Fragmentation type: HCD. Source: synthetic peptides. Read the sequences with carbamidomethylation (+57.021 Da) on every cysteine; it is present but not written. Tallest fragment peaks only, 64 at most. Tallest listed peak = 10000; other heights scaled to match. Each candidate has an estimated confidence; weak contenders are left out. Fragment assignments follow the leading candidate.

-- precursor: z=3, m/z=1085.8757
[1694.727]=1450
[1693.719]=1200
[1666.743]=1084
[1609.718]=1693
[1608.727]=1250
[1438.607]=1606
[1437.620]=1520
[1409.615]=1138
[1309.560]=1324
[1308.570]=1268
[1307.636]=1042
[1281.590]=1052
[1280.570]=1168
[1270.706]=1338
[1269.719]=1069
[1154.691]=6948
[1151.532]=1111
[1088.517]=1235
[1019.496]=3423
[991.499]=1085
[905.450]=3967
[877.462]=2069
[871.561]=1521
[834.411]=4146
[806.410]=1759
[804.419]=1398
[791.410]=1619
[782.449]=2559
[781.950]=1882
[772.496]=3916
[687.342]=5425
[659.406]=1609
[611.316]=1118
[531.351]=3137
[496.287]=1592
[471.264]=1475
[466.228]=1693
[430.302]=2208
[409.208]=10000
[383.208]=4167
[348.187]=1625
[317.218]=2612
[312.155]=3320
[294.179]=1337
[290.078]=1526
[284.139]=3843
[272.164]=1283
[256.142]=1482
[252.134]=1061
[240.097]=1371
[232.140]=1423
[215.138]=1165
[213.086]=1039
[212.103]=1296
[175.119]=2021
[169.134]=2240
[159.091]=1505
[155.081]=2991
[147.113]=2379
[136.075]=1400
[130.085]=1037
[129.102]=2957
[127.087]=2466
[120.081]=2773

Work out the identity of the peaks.
147.113 (y1), 317.218 (y3), 430.302 (y4), 531.351 (y5), 659.406 (y6), 772.496 (y7), 871.561 (y8), 1154.691 (y10), 1269.719 (y11), 781.950 (y14++), 471.264 (b4), 687.342 (b6), 834.411 (b7), 905.450 (b8), 1019.496 (b9), 1308.570 (b11), 1693.719 (b15), 129.102 (y1-H2O), 130.085 (y1-NH3), 806.410 (a7), 991.499 (a9), 1280.570 (a11), 127.087 (int. GP-CO), 155.081 (int. GP), 213.086 (int. DP), 215.138 (int. TL), 252.134 (int. GPP), 256.142 (int. PW-CO), 284.139 (int. PW), 290.078 (int. CE), 294.179 (int. PPV), 312.155 (int. PVD), 383.208 (int. PWV), 409.208 (int. PPVD), 120.081 (imm F), 159.091 (imm W), 782.449 (y14++ 13C), 1694.727 (b15 13C)

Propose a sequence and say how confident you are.
RNLSSEFANCEEQAGPPVDPWVLQTLGLK
Certainty: 0.99